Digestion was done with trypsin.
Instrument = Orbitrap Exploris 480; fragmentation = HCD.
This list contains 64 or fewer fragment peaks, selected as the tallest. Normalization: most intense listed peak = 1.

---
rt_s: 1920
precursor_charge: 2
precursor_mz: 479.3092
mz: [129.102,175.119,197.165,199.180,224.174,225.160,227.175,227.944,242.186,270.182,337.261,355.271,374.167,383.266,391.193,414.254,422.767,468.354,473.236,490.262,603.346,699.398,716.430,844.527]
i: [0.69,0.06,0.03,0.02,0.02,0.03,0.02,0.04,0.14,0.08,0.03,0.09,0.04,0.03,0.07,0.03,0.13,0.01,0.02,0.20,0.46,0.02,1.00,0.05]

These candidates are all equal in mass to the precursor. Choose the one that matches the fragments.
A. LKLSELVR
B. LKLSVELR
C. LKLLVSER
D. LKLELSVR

LKLLVSER, labeled C. Looking at matched b and y ions, we get 7 for A, 7 for B, 10 for C and 7 for D.

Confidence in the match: 99%
Fragment assignments: y1 at 175.12; y3 at 391.19; y4 at 490.26; y5 at 603.35; y6 at 716.43; y7 at 844.53; y7(2+) at 422.77; b2 at 242.19; b3 at 355.27; b4 at 468.35; y3-NH3 at 374.17; y4-NH3 at 473.24; y6-NH3 at 699.40; y7-NH3(2+) at 414.25; b2-H2O at 224.17; b2-NH3 at 225.16; b3-H2O at 337.26; LL-CO internal at 199.18; LL internal at 227.18